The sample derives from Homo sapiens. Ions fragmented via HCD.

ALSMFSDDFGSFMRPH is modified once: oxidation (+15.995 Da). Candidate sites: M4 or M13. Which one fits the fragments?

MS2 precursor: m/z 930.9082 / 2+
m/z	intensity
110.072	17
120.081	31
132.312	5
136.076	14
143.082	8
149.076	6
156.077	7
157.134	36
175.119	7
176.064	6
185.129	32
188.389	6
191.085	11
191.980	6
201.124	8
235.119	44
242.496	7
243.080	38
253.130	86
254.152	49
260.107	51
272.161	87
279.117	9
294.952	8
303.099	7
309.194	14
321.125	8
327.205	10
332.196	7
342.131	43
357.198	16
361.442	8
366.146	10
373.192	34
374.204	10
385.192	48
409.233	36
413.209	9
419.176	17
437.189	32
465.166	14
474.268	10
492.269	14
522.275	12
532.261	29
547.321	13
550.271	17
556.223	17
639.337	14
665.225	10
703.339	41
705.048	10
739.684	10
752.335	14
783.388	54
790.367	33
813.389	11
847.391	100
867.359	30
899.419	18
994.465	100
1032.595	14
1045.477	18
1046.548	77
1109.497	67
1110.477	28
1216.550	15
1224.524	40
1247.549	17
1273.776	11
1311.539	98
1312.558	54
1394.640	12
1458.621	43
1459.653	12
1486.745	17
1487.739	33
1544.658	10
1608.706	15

The modification lies on M13, hence ALSMFSDDFGSFM[+15.9949]RPH. Evidence: y7 at 847.391, y8 at 994.465 and y11 at 1311.539. Fits M13. Does not fit M4.

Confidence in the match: firm, 99%
Matched peaks: {"y1": 156.08, "y2": 253.13, "y3": 409.23, "y5": 703.34, "y6": 790.37, "y7": 847.39, "y8": 994.47, "y9": 1109.50, "y10": 1224.52, "y11": 1311.54, "y12": 1458.62, "b2": 185.13, "b3": 272.16, "b5": 550.27, "b7": 752.34, "b8": 867.36, "b14": 1608.71, "y2-H2O": 235.12, "y4-CH4SO": 492.27, "y5-CH4SO": 639.34, "y7-CH4SO": 783.39, "y11-CH4SO": 1247.55, "b3-H2O": 254.15, "b4-H2O": 385.19, "b5-H2O": 532.26, "a2": 157.13, "a5": 522.28, "internal LS": 201.12, "internal MF": 279.12, "internal FSDD": 465.17, "Imm-H": 110.07, "Imm-F": 120.08}